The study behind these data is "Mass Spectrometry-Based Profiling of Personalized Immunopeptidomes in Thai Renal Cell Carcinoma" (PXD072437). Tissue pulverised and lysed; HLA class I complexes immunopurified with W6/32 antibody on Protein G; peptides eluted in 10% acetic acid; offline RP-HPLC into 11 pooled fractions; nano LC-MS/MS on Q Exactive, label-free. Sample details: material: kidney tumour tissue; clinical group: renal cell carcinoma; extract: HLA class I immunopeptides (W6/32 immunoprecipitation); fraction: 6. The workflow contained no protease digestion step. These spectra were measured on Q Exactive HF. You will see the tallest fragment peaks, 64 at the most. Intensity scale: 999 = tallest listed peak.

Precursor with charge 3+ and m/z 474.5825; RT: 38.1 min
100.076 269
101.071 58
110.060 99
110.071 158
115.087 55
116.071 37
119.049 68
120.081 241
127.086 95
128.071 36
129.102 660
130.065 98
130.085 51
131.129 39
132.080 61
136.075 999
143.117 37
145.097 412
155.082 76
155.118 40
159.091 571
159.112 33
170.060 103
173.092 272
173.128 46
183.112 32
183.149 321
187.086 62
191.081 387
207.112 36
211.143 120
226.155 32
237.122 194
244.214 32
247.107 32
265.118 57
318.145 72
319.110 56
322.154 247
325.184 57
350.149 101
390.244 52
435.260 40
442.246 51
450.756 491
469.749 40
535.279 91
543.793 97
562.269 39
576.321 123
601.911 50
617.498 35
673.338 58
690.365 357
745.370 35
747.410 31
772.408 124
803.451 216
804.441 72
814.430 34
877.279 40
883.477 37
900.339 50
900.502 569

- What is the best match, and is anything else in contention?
  ATYWPLNWRSK
Match probability: 99%

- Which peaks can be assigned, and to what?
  [(390.244, "y3"), (576.321, "y4"), (690.365, "y5"), (803.451, "y6"), (900.502, "y7"), (450.756, "y7++"), (543.793, "y8++"), (173.092, "b2"), (129.102, "y1-H2O"), (130.085, "y1-NH3"), (673.338, "y5-NH3"), (883.477, "y7-NH3"), (442.246, "y7-NH3++"), (535.279, "y8-NH3++"), (155.082, "b2-H2O"), (318.145, "b3-H2O"), (145.097, "a2"), (183.149, "int. PL-CO"), (211.143, "int. PL"), (237.122, "int. TY-CO"), (247.107, "int. TY-H2O"), (265.118, "int. TY"), (322.154, "int. YW-CO"), (325.184, "int. PLN"), (350.149, "int. YW"), (136.075, "imm Y"), (159.091, "imm W")]